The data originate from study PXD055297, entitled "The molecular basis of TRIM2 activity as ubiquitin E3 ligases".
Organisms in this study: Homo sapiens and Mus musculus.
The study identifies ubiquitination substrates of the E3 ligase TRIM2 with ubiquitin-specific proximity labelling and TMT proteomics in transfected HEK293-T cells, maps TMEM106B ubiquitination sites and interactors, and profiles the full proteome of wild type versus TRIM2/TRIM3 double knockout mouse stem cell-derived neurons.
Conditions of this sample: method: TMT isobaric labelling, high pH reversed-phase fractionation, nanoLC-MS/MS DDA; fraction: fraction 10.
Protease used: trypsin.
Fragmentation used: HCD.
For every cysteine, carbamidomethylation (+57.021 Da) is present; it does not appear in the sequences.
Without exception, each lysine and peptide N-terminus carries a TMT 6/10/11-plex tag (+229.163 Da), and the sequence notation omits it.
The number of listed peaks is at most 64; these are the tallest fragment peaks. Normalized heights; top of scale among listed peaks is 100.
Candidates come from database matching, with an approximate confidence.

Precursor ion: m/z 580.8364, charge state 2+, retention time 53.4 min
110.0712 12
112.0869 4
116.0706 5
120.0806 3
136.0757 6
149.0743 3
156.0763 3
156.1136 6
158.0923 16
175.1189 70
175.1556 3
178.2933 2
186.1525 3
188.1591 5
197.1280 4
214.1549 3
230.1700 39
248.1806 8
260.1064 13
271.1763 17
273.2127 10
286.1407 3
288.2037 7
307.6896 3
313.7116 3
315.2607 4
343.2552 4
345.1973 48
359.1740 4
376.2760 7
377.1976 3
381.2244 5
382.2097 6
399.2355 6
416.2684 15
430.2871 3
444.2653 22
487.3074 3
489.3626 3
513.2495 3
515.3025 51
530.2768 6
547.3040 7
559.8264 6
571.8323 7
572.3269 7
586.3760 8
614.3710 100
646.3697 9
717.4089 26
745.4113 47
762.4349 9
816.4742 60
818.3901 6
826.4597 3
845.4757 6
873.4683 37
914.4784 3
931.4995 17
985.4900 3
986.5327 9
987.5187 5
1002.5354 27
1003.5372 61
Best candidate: DVAVMQLR
Confidence: 99%
Mods: only the fixed ones; Elemental formula: C47[13C]4H90N13[15N]O14S; Share of listed intensity explained: 68%; Backbone bonds with an ion: 7 of 7; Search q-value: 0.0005
Peaks accounted for:
614.3710 b4
175.1189 y1
816.4742 y7
515.3025 b3
345.1973 b1
745.4113 b5
230.1700 cleaved tag
873.4683 b6
717.4089 y6
444.2653 b2
271.1763 y2-NH3
158.0923 y1-NH3
260.1064 internal MQ
646.3697 y5
586.3760 a4
288.2037 y2
547.3040 y4
572.3269 precursor-NH3^2
571.8323 precursor-H2O^2
530.2768 y4-NH3
845.4757 a6
399.2355 y3-NH3
359.1740 internal VMQ
112.0869 R-NH3 immonium
487.3074 a3